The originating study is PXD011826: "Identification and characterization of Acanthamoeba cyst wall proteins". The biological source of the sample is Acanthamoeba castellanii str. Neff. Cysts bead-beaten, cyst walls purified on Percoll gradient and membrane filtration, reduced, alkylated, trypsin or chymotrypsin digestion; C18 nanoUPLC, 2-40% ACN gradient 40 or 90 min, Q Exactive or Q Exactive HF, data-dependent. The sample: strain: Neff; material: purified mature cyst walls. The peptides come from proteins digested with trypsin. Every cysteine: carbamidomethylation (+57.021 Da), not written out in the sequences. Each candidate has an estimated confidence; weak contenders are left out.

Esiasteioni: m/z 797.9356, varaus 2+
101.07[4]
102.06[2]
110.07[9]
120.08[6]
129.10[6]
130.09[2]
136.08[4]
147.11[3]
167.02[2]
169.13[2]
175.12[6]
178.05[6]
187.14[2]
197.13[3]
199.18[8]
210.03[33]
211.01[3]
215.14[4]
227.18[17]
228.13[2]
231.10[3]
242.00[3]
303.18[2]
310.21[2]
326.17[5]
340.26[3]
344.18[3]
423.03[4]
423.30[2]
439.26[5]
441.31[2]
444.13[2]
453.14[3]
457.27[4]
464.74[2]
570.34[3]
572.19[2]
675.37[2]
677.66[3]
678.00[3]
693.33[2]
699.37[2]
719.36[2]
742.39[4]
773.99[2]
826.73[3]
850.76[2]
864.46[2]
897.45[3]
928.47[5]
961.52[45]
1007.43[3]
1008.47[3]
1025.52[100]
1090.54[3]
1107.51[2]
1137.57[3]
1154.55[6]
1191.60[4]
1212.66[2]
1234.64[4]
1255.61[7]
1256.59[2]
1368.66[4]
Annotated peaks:
mz,ion
102.06,imm E
175.12,y1
187.14,int LT-CO
197.13,int LT-H2O
199.18,a2
215.14,int LT
227.18,b2
231.10,int TE
326.17,int LTE-H2O
340.26,b3
344.18,int LTE
423.30,b4-H2O
441.31,b4
457.27,int LLTE
464.74,y8++
928.47,y8
961.52,y9-CH4SO
1154.55,y10
1255.61,y11
Possible peptides:
  ILLTEPPM(ox)NPLANR, probability 0.99
Mods: oxidation on M8
Bond coverage: 5 of 13
Order taken from the database: E5-P6, P7-N13